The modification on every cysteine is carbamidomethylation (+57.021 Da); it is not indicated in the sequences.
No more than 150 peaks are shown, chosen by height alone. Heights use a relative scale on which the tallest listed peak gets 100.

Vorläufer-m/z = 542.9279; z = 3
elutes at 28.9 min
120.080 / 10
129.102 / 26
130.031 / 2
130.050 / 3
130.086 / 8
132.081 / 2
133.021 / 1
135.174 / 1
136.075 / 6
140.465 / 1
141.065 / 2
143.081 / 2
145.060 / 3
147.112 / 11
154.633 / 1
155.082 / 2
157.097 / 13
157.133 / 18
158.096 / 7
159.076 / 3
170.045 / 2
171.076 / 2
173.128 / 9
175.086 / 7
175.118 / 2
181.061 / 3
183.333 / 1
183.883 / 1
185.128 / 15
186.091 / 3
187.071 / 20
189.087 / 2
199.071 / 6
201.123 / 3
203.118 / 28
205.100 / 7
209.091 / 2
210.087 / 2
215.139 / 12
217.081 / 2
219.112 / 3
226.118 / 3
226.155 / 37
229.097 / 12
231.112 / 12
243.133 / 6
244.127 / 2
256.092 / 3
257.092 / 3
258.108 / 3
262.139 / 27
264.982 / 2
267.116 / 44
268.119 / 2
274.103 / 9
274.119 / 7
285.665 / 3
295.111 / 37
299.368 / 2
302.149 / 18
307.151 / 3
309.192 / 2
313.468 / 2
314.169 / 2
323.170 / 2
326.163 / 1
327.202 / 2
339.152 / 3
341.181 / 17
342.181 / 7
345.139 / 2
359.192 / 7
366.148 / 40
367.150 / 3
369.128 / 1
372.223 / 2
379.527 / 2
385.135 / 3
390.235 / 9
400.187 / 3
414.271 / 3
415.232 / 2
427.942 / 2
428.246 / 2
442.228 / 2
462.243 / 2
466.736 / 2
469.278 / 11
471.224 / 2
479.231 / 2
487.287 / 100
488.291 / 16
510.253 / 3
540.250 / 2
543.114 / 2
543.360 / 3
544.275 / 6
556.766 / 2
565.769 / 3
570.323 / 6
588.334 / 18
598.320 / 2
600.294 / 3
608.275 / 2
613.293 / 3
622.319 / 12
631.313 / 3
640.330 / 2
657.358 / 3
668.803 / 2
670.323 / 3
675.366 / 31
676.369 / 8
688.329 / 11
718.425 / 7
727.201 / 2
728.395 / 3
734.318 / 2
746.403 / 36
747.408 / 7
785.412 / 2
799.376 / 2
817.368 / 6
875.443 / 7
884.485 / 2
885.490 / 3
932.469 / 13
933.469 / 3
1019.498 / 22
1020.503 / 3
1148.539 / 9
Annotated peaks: 147.11 y(1) +K, 262.14 y(2) +D, 390.24 y(3) +K, 487.29 y(4) +P, 588.33 y(5) +T, 675.37 y(6) +S, 746.40 y(7) +A, 875.44 y(8) +E, 932.47 y(9) +G, 466.74 y(9)^2, 1019.50 y(10) +S, 510.25 y(10)^2, 1148.54 y(11) +E, 631.31 y(12)^2 +L, 295.11 b(2) +M(+15.99)F, 366.15 b(3) +A, 479.23 b(4) +L, 608.28 b(5) +E, 129.10 y(1)-H2O, 130.09 y(1)-NH3, 244.13 y(2)-H2O, 372.22 y(3)-H2O, 469.28 y(4)-H2O, 570.32 y(5)-H2O, 285.67 y(5)-H2O^2, 657.36 y(6)-H2O, 728.40 y(7)-H2O, 565.77 y(11)-H2O^2, 231.11 b(2)-CH4SO, 302.15 b(3)-CH4SO, 415.23 b(4)-CH4SO, 544.28 b(5)-CH4SO, 688.33 b(7)-CH4SO, 734.32 b(7)-H2O, 817.37 b(8)-CH4SO, 267.12 a(2), 141.07 internal-AS-H2O, 145.06 internal-SG, 157.13 internal-AL-CO, 159.08 internal-AS, 171.08 internal-ST-H2O, 185.13 internal-AL, 187.07 internal-GE, 189.09 internal-ST, 199.07 internal-ES-H2O, 215.14 internal-LE-CO, 217.08 internal-ES, 219.11 internal-FA, 226.16 internal-PK, 243.13 internal-LE, 256.09 internal-ESG-H2O, 258.11 internal-GEA, 274.10 internal-ESG, 309.19 internal-TPK-H2O, 314.17 internal-ALE, 327.20 internal-TPK, 341.18 internal-PKD, 345.14 internal-SGEA, 442.23 internal-TPKD, 120.08 Imm-F, 268.12 a(2) 13C, 342.18 internal-PKD 13C, 367.15 b(3) 13C, 488.29 y(4) 13C, 676.37 y(6) 13C, 747.41 y(7) 13C, 933.47 y(9) 13C, 1020.50 y(10) 13C
Proposed peptide: M(+15.99)FALESGEASTPKDK
Reliability: 0.99
Alternatives: nothing close
Modified residues: oxidation on M1 | Chemical formula: C69H111N17O26S | Calculated mass: 1625.7607 Da | Matched intensity: 77% | Bonds covered: 13 of 14 | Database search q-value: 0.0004 | Measured neutral mass: 1625.762 Da

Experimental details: The peptides result from digestion with trypsin. The peptides were measured on Orbitrap Fusion.